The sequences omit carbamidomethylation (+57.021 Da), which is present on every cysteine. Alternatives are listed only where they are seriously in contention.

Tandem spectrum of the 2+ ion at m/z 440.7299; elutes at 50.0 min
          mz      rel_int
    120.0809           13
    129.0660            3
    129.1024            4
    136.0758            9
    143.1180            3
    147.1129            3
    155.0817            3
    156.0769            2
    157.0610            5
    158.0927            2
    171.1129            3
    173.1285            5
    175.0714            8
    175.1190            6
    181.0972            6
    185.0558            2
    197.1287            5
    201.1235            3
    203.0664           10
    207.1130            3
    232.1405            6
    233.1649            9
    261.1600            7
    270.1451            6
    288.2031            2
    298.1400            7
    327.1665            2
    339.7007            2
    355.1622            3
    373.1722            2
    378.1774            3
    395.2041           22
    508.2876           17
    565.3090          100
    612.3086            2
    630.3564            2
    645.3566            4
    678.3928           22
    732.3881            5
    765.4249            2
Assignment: N(deam)SLGLYGR, probability 99%
Calculated mass: 879.4450 Da
Backbone bonds with an ion: 7 of 7
Precursor neutral mass: 879.445 Da
Assigned peaks: 175.1190 y1 +R; 232.1405 y2 +G; 395.2041 y3 +Y; 508.2876 y4 +L; 565.3090 y5 +G; 678.3928 y6 +L; 339.7007 y6++; 765.4249 y7 +S; 203.0664 b2 +N(deam)S; 373.1722 b4 +LG; 158.0927 y1-NH3; 378.1774 y3-NH3; 185.0558 b2-H2O; 298.1400 b3-H2O; 355.1622 b4-H2O; 175.0714 a2; 143.1180 LG-CO internal; 171.1129 LG internal; 173.1285 SL-CO internal; 201.1235 SL internal; 136.0758 Y immonium

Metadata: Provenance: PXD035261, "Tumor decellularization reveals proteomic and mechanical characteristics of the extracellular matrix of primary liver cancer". The origin of the sample is Homo sapiens. Digestion was done with trypsin. Peptides were fragmented with HCD and the spectra were recorded on Orbitrap Fusion Lumos.